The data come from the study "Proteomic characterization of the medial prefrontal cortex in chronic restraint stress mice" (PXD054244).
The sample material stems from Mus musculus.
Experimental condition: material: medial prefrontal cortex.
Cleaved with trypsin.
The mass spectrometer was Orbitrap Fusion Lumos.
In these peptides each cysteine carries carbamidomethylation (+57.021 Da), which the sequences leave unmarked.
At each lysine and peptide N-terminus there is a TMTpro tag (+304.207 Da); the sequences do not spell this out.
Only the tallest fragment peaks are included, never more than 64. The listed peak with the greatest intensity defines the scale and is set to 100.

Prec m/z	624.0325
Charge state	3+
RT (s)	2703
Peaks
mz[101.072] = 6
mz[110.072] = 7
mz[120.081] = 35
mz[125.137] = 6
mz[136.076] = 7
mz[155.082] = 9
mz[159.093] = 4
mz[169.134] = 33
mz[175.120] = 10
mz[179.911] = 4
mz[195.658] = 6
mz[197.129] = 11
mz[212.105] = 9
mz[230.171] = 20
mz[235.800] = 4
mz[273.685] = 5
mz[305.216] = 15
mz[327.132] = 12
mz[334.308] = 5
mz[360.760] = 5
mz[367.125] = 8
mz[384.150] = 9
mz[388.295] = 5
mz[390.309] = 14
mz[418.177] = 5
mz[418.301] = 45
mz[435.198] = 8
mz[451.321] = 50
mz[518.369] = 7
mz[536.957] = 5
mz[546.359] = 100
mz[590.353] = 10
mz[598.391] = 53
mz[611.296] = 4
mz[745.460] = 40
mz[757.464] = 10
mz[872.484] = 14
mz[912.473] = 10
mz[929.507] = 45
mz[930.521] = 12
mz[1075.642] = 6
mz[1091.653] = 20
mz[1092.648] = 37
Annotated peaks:
m/z 451.32: y1 +K
m/z 598.39: y2 +F
m/z 745.46: y3 +F
m/z 418.30: b1 +I
m/z 546.36: b2 +Q
m/z 757.46: b4 +PN
m/z 872.48: b5 +D
m/z 929.51: b6 +G
m/z 912.47: b6-NH3
m/z 390.31: a1
m/z 518.37: a2
m/z 155.08: int. GP
m/z 169.13: int. PV-CO
m/z 197.13: int. PV
m/z 212.11: int. PN
m/z 327.13: int. PND
m/z 384.15: int. PNDG
m/z 101.07: Imm-Q
m/z 120.08: Imm-F
m/z 305.22: cleaved tag
First choice: IQPNDGPVFFK
Reliability: 0.99
PTMs: only the fixed ones
Theoretical neutral mass: 1869.0646 Da
Error: +5.9 ppm
Backbone bonds with an ion: 8 of 10
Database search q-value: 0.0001
Protein match: CB1 cannabinoid receptor-interacting protein 1 (Cnrip1, Q5M8N0)
Position in protein: 16-26
Species: Mus musculus
Precursor neutral mass: 1869.076 Da
Order not shown by the fragments: P3-N4, P7-V8